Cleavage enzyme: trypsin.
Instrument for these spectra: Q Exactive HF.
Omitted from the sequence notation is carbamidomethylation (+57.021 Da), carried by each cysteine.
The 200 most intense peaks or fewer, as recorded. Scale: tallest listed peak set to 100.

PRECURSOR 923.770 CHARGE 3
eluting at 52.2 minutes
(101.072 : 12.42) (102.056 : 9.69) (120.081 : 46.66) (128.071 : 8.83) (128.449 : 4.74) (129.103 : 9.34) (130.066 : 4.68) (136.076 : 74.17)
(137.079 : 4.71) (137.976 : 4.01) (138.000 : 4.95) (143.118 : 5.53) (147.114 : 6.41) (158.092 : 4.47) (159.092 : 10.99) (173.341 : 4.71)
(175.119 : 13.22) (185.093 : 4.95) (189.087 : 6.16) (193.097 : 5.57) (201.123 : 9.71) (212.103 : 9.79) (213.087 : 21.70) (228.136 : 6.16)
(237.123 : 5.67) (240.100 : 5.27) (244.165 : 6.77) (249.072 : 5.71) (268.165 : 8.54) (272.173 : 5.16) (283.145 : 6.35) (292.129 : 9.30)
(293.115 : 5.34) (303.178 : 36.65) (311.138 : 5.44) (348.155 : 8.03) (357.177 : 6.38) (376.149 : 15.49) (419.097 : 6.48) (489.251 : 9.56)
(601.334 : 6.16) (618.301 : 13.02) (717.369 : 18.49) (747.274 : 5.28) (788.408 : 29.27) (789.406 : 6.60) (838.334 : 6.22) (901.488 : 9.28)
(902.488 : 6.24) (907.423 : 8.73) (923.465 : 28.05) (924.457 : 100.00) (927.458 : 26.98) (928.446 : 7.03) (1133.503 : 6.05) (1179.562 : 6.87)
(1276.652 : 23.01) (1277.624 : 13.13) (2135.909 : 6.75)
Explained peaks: 175.119 y1 +R, 303.178 y2 +Q, 489.251 y3 +W, 618.301 y4 +E, 717.369 y5 +V, 788.408 y6 +A, 901.488 y7 +I, 189.087 b2 +ST, 158.092 y1-NH3, 928.446 y15-H2O^2, 357.177 b4-H2O, 185.093 int(PD-CO), 201.123 int(TV), 213.087 int(PD), 283.145 int(FY-CO), 311.138 int(FY), 376.149 int(YPD), 101.072 imm. Q, 102.056 imm. E, 120.081 imm. F, 136.076 imm. Y, 159.092 imm. W, 137.079 imm. Y iso1, 789.406 y6 iso1, 902.488 y7 iso1
Interpretation: STVSLTCM[+15.9949]VTSFYPDYIAVEWQR
Estimated probability: 90%
Other contenders: none close
Matched intensity: 51%; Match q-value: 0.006